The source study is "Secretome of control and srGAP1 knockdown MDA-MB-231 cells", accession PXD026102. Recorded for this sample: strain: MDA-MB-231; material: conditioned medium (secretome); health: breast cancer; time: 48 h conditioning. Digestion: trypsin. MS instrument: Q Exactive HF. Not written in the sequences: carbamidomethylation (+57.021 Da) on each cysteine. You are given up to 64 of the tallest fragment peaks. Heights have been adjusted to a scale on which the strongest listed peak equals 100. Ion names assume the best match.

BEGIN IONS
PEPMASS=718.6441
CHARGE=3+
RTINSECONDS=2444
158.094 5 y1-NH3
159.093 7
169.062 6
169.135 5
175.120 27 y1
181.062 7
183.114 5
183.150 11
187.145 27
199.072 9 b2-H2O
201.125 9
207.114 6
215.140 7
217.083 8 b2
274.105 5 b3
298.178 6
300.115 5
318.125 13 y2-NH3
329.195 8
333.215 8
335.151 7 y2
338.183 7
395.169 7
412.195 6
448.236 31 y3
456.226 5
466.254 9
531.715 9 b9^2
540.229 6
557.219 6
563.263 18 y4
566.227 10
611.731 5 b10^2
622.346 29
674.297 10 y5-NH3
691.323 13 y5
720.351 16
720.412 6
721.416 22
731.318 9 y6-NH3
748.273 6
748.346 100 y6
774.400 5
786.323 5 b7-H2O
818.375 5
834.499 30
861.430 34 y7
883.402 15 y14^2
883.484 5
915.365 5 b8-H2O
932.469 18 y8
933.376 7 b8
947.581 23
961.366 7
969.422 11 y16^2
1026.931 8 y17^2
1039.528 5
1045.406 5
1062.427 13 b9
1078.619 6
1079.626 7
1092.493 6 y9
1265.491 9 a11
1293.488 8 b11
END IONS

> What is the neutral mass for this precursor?
It comes to 2152.910 Da, via (m/z − 1.00728) × 3.

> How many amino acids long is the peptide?
18 residues.

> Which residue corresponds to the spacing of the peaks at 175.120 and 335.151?
The gap amounts to 160.031; the matching residue is cysteine (C) with carbamidomethylation at residue mass 160.031.

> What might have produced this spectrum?
TN(+0.98)GDCRVEECALGQDLCR
Reliability: 0.99
Alternative assignments: -

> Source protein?
Urokinase plasminogen activator surface receptor (PLAUR, Q03405), residues 30 to 47.

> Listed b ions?
b2, b3, b8, b9, b10 and b11.

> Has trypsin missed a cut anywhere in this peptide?
1, located after R6.

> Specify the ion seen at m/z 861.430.
m/z 861.430 corresponds to y7, i.e. the last 7 residues (LGQDLCR), charge 1+.